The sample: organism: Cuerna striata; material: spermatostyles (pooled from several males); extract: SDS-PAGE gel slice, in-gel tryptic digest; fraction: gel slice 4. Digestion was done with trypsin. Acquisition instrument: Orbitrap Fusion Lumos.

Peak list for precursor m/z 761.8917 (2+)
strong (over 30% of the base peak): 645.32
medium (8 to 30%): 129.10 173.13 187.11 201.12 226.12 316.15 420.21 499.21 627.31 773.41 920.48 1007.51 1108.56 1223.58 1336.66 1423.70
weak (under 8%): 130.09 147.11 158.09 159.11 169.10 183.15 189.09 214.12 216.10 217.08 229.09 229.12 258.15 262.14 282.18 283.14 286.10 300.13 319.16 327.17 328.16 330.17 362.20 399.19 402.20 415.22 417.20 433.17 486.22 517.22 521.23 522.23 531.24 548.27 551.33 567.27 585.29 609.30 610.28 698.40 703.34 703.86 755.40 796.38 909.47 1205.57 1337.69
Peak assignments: y1 +K at 147.11 | y2 +D at 262.14 | y3 +G at 319.16 | y4 +T at 420.21 | y5 +Q at 548.27 | y6 +P at 645.32 | y7 +K at 773.41 | y8 +F at 920.48 | y9 +S at 1007.51 | y10 +T at 1108.56 | y11 +D at 1223.58 | y12 +L at 1336.66 | y13 +S at 1423.70 | b2 +VS at 187.11 | b4 +LD at 415.22 | y1-H2O at 129.10 | y1-NH3 at 130.09 | y4-H2O at 402.20 | y5-NH3 at 531.24 | y6-H2O at 627.31 | y7-H2O at 755.40 | y11-H2O at 1205.57 | y13-H2O^2 at 703.34 | b2-H2O at 169.10 | b3-H2O at 282.18 | b6-H2O at 585.29 | a2 at 159.11 | internal SL-CO at 173.13 | internal TS at 189.09 | internal SL at 201.12 | internal DT at 217.08 | internal PQ at 226.12 | internal LD at 229.12 | internal SLD at 316.15 | internal PQT at 327.17 | internal LDT at 330.17 | internal SLDT at 417.20 | internal PQTGD at 499.21
Likeliest peptide: VSLDTSFKPQTGDK
ID confidence: 99%
Mods: none | Formula: C66H107N17O24 | Precursor mass error: +0.9 ppm | Bond coverage: 13 of 13 | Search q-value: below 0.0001 | Residues whose order the peaks leave open: none